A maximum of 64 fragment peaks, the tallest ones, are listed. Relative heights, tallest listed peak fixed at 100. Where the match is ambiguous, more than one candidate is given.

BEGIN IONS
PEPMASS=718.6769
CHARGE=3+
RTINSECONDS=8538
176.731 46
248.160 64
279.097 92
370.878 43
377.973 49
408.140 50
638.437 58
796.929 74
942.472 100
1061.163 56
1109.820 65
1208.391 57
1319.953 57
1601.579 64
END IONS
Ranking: {"YDEVMAVLGSFPHITMDTK": "60%"}
Identified fragments: y2 248.160 | b2 279.097 | b3 408.140 | y8 942.472

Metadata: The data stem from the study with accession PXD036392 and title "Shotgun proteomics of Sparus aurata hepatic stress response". Species sampled: Sparus aurata. Sample details: material: liver; trial: overcrowding; time: 54 days. enzyme=trypsin. The data come from Q Exactive.